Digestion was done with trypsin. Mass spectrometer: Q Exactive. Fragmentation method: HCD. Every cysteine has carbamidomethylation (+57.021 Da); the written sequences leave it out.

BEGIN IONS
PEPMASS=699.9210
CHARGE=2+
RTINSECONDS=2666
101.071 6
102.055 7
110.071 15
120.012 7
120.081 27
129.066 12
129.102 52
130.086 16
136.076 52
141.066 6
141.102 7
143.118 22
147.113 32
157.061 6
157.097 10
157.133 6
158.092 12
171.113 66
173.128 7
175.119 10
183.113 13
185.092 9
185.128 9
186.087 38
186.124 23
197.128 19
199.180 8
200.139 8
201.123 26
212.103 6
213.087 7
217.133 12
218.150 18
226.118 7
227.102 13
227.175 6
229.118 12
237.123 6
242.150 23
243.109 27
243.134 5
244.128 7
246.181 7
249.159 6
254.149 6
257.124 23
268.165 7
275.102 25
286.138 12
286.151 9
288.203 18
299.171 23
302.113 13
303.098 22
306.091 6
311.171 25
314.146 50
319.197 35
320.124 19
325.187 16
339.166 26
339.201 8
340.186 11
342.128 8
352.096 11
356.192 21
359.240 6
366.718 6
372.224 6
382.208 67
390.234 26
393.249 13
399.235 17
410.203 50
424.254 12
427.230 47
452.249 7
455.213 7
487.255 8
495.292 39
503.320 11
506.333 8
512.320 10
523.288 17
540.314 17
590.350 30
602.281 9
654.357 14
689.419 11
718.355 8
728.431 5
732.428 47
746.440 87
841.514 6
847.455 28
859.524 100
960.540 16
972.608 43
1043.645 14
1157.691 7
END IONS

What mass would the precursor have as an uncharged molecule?
(m/z − 1.00728) × 2 = 1397.827 Da.

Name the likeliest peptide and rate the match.
LGANAILGVSLATAK (very strong)

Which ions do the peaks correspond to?
y1 +K 147.11, y2 +A 218.15, y3 +T 319.20, y4 +A 390.23, y5 +L 503.32, y6 +S 590.35, y7 +V 689.42, y8 +G 746.44, y9 +L 859.52, y10 +I 972.61, y11 +A 1043.65, y12 +N 1157.69, b2 +LG 171.11, b3 +A 242.15, b4 +N 356.19, b5 +A 427.23, b6 +I 540.31, y1-H2O 129.10, y1-NH3 130.09, y2-H2O 200.14, y2-NH3 201.12, y4-H2O 372.22, y8-H2O 728.43, y9-H2O 841.51, b4-NH3 339.17, b5-NH3 410.20, b6-NH3 523.29, a2 143.12, a5 399.24, a6 512.32, internal-GA-CO 101.07, internal-GA 129.07, internal-GV 157.10, internal-AI-CO 157.13, internal-AN-CO 158.09, internal-AI 185.13, internal-AN 186.09, internal-IL-CO 199.18, internal-GVS-H2O 226.12, internal-IL 227.18, internal-GAN 243.11, internal-GVS 244.13, internal-ANA 257.12, internal-NAI 299.17, internal-GANA 314.15

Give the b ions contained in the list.
b2, b3, b4, b5 and b6.